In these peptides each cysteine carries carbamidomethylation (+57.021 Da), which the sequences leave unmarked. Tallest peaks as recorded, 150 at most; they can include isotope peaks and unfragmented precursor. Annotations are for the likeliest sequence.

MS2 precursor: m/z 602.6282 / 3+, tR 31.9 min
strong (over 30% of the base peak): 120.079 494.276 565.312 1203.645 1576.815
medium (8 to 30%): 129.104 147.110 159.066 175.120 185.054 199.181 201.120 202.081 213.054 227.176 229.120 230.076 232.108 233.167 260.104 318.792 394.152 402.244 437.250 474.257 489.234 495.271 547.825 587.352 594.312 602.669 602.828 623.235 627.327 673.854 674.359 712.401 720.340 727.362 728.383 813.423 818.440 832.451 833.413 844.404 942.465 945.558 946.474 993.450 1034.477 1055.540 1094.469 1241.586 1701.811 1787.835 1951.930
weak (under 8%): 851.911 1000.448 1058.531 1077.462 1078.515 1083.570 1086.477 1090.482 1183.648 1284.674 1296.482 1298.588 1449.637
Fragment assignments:
175.12	y1+ +R
437.25	y3+ +VY
494.28	y4+ +G
565.31	y5+ +A
813.42	y7+ +TF
942.47	y8+ +E
1055.54	y9+ +L
1183.65	y10+ +K
673.85	y11++ +Y
1576.82	y13+ +TE
230.08	b2+ +ND
623.24	b5+ +TEY
993.45	b8+ +KLE
1241.59	b10+ +TF
213.05	b2-NH3+
1077.46	b9-NH3+
202.08	a2+
120.08	immonium F
Candidate sequences:
1) NDTEYKLETFAGVYR | 0.99
Modifications: none | Bond coverage: 10 of 14 | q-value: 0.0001 | Neutral mass: 1804.863 Da | Order not shown by the fragments: N1-D2, T3-E4, T9-F10, V13-Y14

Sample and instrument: The biological source of the sample is Actinidia chinensis. Conditions of this sample: material: extracellular vesicles from pollen; treatment: germinated pollen; medium: germination medium (10% sucrose, boric acid, calcium nitrate). Peptides were generated by digestion with trypsin. The measurements were made on TripleTOF 6600.